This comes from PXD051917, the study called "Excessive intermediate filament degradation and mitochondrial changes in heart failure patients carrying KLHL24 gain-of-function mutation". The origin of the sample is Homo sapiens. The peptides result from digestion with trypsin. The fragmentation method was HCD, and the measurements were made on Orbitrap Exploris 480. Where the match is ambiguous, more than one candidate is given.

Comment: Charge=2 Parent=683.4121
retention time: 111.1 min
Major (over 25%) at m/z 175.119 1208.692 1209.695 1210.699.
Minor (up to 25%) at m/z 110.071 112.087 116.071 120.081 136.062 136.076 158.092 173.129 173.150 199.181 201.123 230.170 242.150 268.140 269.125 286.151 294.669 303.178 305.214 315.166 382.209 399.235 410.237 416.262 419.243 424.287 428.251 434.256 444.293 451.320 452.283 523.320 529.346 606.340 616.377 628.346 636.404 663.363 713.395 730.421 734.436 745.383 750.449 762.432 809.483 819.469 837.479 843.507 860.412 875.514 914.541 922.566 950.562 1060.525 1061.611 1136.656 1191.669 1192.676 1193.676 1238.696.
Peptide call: (tmtpro)-FALNSLLQR
Estimated probability: 0.99
Not ruled out: none
Modified residues: a TMTpro tag on the N-terminus | Theoretical neutral mass: 1364.8101 Da | Precursor error: -0.3 ppm | Explained intensity: 34% | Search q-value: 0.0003 | Protein's organism: Homo sapiens | Neutral mass: 1364.810 Da
Annotated peaks: {"175.119": "y1", "303.178": "y2", "416.262": "y3", "529.346": "y4", "616.377": "y5", "730.421": "y6", "843.507": "y7", "914.541": "y8", "452.283": "b1", "523.320": "b2", "636.404": "b3", "750.449": "b4", "837.479": "b5", "950.562": "b6", "158.092": "y1-17", "286.151": "y2-17", "399.235": "y3-17", "713.395": "y6-17", "819.469": "b5-18", "424.287": "a1", "809.483": "a5", "922.566": "a6", "315.166": "int(LNS)", "428.251": "int(LNSL)", "112.087": "imm(R-17)", "120.081": "imm(F)", "305.214": "whole tag"}
Probably co-isolated: (tmtpro)-EATGVLLSIDGEDGIVR, 3+, precursor 683.38. Ions: y4 444.293, b3 606.340, b4 663.363, y7 745.383, b5 762.432, y8 860.412, b6 875.514, y10 1060.525